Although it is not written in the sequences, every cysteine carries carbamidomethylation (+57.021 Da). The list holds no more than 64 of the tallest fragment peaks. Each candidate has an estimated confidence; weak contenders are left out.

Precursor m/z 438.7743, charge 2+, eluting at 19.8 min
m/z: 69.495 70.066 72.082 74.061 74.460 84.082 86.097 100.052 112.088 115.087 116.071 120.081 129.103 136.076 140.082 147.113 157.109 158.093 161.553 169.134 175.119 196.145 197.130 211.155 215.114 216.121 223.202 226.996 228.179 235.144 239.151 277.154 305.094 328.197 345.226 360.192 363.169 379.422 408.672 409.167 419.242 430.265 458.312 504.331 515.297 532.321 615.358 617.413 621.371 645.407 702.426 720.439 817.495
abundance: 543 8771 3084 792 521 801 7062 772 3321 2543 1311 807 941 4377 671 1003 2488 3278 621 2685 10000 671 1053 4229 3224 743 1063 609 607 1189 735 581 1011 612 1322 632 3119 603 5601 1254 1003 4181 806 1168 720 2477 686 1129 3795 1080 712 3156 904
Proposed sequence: RVYILGR [high]
Molecular formula: C40H69N13O9
Matched intensity: 57%
Bond coverage: 6 of 6
From protein: Uncharacterized protein (SMACR_09397, A0A8S8ZFY6)
Position in protein: 47-53
Species: Sordaria macrospora
Residues the ladder does not order: none
Peak assignments: 72.082 (imm V) | 86.097 (imm L/I) | 112.088 (imm R-NH3) | 136.076 (imm Y) | 157.109 (y1-H2O) | 158.093 (y1-NH3) | 175.119 (y1) | 215.114 (y2-NH3) | 228.179 (a2) | 239.151 (b2-NH3) | 277.154 (internal YI) | 328.197 (y3-NH3) | 345.226 (y3) | 419.242 (b3) | 430.265 (precursor-NH3++) | 458.312 (y4) | 504.331 (a4) | 515.297 (b4-NH3) | 532.321 (b4) | 617.413 (a5) | 621.371 (y5) | 645.407 (b5) | 702.426 (b6) | 720.439 (y6)

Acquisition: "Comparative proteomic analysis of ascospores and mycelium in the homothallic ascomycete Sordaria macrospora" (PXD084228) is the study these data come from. Origin (species): Sordaria macrospora. Sample details: genotype: wild type; medium: SWG medium. Peptides were produced with trypsin as the protease. Acquisition details: instrument Q Exactive HF, fragmentation HCD.